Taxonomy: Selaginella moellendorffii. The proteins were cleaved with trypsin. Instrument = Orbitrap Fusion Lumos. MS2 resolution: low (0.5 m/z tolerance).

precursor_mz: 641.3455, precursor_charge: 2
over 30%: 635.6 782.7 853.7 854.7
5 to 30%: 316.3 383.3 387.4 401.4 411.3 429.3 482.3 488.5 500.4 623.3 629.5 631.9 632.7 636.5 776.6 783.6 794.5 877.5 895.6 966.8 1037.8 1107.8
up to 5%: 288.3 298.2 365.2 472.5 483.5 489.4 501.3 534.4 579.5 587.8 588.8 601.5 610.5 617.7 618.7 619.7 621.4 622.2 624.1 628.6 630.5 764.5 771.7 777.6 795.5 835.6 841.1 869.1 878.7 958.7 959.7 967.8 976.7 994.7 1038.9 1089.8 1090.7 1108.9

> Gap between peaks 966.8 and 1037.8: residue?
A residue mass of 71.0, that of alanine (A), matches the observed gap of 71.0.

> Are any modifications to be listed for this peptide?
No, none to report.

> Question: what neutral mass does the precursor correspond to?
That works out to 1280.676 Da: (m/z − 1.00728) × 2.

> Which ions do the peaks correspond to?
b3-H2O 298.2, b3 316.3, y3 387.4, a4 401.4, b4-H2O 411.3, b4 429.3, b5-H2O 482.3, b5-H2O 13C 483.5, y4 488.5, y4 13C 489.4, b5 500.4, b5 13C 501.3, b6-H2O 629.5, b6-H2O 13C 630.5, y5 635.6, y5 13C 636.5, b7-H2O 776.6, b7-H2O 13C 777.6, y6 782.7, y6 13C 783.6, b7 794.5, b7 13C 795.5, y7-H2O 835.6, y7 853.7, y7 13C 854.7, b8-H2O 877.5, b8 895.6, y8 966.8, y8 13C 967.8, b9-H2O 976.7, b9 994.7, y9 1037.8, y9 13C 1038.9, b10-H2O 1089.8, b10-H2O 13C 1090.7, b10 1107.8, b10 13C 1108.9

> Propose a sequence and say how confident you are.
EDAIAFFTVIR
ID confidence: 0.99